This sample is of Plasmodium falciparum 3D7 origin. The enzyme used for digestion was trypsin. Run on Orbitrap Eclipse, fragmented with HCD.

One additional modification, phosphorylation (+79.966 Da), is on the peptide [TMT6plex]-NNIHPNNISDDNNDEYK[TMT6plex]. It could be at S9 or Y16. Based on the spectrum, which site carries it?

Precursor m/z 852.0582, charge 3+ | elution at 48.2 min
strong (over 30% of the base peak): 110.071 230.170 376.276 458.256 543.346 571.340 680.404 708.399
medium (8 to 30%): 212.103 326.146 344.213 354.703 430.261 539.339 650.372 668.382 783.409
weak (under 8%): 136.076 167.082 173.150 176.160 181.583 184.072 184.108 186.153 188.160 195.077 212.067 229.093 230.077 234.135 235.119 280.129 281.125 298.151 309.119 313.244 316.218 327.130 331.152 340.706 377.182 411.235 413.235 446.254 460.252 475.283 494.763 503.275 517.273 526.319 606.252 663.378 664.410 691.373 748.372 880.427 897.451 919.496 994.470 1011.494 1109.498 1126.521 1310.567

With the modification at S9, the peptide reads [TMT6plex]-NNIHPNNIS[Phospho]DDNNDEYK[TMT6plex]. For y2 at 539.339, y3 at 668.382 and y4 at 783.409, S9 gives a match and placement on Y16 gives none.

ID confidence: near certain, 99%
Identified fragments: 376.28 = y1, 539.34 = y2, 668.38 = y3, 783.41 = y4, 897.45 = y5, 1011.49 = y6, 1126.52 = y7, 344.21 = b1, 458.26 = b2, 571.34 = b3, 708.40 = b4, 354.70 = b4++, 919.50 = b6, 460.25 = b6++, 517.27 = b7++, 650.37 = y3-H2O, 880.43 = y5-NH3, 994.47 = y6-NH3, 1109.50 = y7-NH3, 1310.57 = y9-H3PO4, 691.37 = b4-NH3, 316.22 = a1, 430.26 = a2, 543.35 = a3, 680.40 = a4, 184.11 = internal PN-CO, 212.10 = internal PN, 229.09 = internal NN, 230.08 = internal DN, 235.12 = internal HP, 326.15 = internal PNN, 110.07 = Imm-H, 136.08 = Imm-Y, 230.17 = intact tag